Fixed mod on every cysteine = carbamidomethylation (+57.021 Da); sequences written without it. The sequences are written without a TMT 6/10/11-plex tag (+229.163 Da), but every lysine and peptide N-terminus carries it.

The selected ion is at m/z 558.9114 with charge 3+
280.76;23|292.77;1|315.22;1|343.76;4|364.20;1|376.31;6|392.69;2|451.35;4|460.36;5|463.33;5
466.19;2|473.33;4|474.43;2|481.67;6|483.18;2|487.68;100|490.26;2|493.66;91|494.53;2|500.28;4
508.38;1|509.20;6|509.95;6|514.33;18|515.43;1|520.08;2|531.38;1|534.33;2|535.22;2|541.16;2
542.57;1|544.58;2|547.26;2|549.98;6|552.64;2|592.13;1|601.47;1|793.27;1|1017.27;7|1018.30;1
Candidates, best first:
* MES(+79.97)SFGS(+79.97)PSK: tentative
* MESS(+79.97)FGS(+79.97)PSK: tentative
The peaks do not settle the modification site.
Source protein: Activating transcription factor 7-interacting protein 1 (ATF7IP, Q6VMQ6); Location: 471-480; Species: Homo sapiens; Measured neutral mass: 1673.712 Da
Peak annotations for the first candidate:
y1: 376.31
y2: 463.33
y3++: 280.76
y5++: 392.69
y7++: 509.95
y5-H3PO4++: 343.76
b7-H3PO4: 1017.27
b7-H3PO4++: 509.20
b7-H3PO4 iso1: 1018.30

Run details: Taxonomy: Homo sapiens. Nuclear/cytosolic fractionation; LysC/trypsin digestion, TMT labelling and pooling, Fe-NTA phosphopeptide enrichment, high-pH reversed-phase fractionation (6 fractions); nanoLC on Accucore150 C18, Orbitrap Fusion Lumos, SPS-MS3 TMT. The proteins were cleaved with trypsin. Spectra were recorded on Orbitrap Fusion Lumos using CID fragmentation. Expect fragment mass errors of up to 0.5 m/z.